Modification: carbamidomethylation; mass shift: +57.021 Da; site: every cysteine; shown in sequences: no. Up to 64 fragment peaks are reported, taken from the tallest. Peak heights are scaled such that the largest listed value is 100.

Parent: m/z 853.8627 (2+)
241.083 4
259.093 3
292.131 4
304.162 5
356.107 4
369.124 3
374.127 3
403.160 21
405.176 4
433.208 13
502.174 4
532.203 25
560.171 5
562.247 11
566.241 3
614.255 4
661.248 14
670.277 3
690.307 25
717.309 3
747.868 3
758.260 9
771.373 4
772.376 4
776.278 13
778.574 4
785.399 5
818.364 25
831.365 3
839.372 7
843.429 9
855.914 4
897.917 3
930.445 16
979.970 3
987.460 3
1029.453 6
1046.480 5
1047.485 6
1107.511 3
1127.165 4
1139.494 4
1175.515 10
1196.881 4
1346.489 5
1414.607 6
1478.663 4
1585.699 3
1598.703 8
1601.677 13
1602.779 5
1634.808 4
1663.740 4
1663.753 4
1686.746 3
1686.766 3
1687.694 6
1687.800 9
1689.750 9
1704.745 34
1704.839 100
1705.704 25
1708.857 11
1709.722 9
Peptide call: [Gln->pyro-Glu]-QYQEEDLQQEEER
Certainty: firm, 99%
Other possibilities: none
Modifications: cyclisation to pyroglutamate on the N-terminus | Formula: C70H103N19O31 | Mass error: +2.4 ppm | Explained intensity: 33% | Cleavages seen: 9 of 12 | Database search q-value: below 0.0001 | Order not shown by the fragments: Q1-Q3, E12-R13
Annotation:
b4	532.203
y6	818.364
y5	690.307
b3	403.160
b5	661.248
y3	433.208
b6	776.278
y4	562.247
y9	1175.515
b6-H2O	758.260
y8 13C	1047.485
y8-NH3	1029.453
y11-H2O	1414.607
y8	1046.480
y2	304.162

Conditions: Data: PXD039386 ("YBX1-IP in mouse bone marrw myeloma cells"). The sample material stems from Mus musculus. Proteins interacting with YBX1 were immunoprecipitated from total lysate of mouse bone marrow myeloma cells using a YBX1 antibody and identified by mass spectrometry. The sample: material: bone marrow myeloma cells; treatment: immunoprecipitation with anti-YBX1 antibody; extract: YBX1 immunoprecipitate, in-gel trypsin digest. Enzymatic digestion was performed using trypsin. MS/MS on Q Exactive HF, fragmentation by CID.